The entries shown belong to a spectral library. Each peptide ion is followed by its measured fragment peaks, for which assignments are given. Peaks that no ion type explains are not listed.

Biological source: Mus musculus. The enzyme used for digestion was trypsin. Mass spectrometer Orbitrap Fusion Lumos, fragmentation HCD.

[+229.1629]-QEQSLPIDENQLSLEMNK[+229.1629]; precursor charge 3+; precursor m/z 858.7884
(173.128, 4)[internal SL-CO] (183.149, 15)[internal LP-CO] (201.123, 5)[internal SL]
(211.144, 8)[internal LP] (217.082, 5)[internal DE-CO] (230.170, 53)[cleaved tag]
(243.109, 6)[internal NQ] (245.076, 9)[internal DE] (326.171, 27)[internal PID]
(330.234, 5)[a1] (358.228, 12)[b1] (359.119, 4)[internal DEN]
(376.275, 28)[y1] (455.214, 11)[internal PIDE] (473.291, 5)[y2-NH3]
(487.271, 18)[b2] (490.318, 32)[y2] (569.256, 8)[internal PIDEN]
(587.334, 6)[a3] (615.329, 30)[b3] (621.359, 37)[y3]
(674.367, 16)[a4] (684.351, 25)[b4-H2O] (697.314, 8)[internal PIDENQ]
(702.361, 83)[b4] (732.389, 5)[y4-H2O] (750.401, 34)[y4]
(787.450, 36)[a5] (797.435, 23)[b5-H2O] (815.445, 100)[b5]
(863.485, 14)[y5] (912.497, 8)[b6] (932.507, 5)[y6-H2O]
(950.516, 37)[y6] (997.588, 6)[a7] (1025.581, 15)[b7]
(1063.602, 11)[y7] (1140.609, 15)[b8] (1269.648, 7)[b9]
(1383.690, 4)[b10]
Match probability: 99%

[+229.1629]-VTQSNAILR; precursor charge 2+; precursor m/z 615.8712
(158.092, 8)[y1-NH3] (175.119, 61)[y1] (230.113, 5)[internal TQ]
(230.170, 98)[cleaved tag] (271.176, 17)[y2-NH3] (273.119, 7)[internal SNA]
(288.203, 10)[y2] (301.243, 35)[a1] (329.238, 31)[b1]
(430.286, 13)[b2] (472.324, 7)[y4] (558.344, 23)[b3]
(569.341, 6)[y5-NH3] (586.367, 5)[y5] (606.865, 9)[parent-H2O^2]
(607.366, 10)[parent-H2O^2 13C] (627.367, 9)[b4-H2O] (645.377, 13)[b4]
(673.399, 13)[y6] (759.419, 50)[b5] (801.457, 15)[y7]
(802.462, 21)[a6] (830.456, 100)[b6] (884.491, 5)[y8-H2O]
(902.505, 74)[y8] (915.545, 11)[a7] (943.540, 41)[b7]
(1056.614, 11)[b8]
Match probability: 99%